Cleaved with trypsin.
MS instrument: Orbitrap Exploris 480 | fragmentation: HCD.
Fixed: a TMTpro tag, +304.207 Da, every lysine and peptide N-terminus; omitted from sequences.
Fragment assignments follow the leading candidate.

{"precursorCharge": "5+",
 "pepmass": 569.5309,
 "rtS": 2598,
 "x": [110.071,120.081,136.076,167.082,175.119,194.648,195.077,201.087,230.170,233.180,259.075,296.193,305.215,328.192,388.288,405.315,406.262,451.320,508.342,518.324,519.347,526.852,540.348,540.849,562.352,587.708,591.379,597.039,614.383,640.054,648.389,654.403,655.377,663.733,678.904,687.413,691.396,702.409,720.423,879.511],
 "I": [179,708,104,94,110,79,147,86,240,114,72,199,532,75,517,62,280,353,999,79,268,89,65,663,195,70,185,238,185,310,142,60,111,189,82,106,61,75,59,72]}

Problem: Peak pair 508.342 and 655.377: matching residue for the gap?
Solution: The distance between the peaks is 147.035, which fits the residue mass of methionine (M) with oxidation, 147.035.

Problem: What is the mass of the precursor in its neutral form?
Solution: Multiplying (m/z − 1.00728) by 5 gives a neutral mass of 2842.618 Da.

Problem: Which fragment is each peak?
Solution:
  451.320 y1 +K
  508.342 y2 +G
  655.377 y3 +M[Oxidation]
  328.192 y3(2+)
  406.262 b1 +T
  519.347 b2 +I
  648.389 b3 +E
  540.849 b4(2+) +K
  614.383 b5(2+) +F
  678.904 b6(2+) +E
  597.039 b7(3+) +K
  640.054 b8(3+) +E
  663.733 b9(3+) +A
  687.413 b10(3+) +A
  591.379 y3-CH4SO
  296.193 y3-CH4SO(2+)
  720.423 y4-CH4SO
  201.087 int EA
  562.352 int EK
  691.396 int EKE
  120.081 imm(F)
  305.215 whole tag

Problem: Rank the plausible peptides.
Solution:
1. TIEKFEKEAAEM[Oxidation]GK (very high, 99%)

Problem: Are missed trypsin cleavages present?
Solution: The missed-cleavage count is 2, with no cut after K4 and K7.

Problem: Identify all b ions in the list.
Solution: b1, b2, b3, b4, b5, b6, b7, b8, b9 and b10.

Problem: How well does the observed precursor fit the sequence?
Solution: The error is -2.6 ppm relative to the theoretical m/z of 569.5324.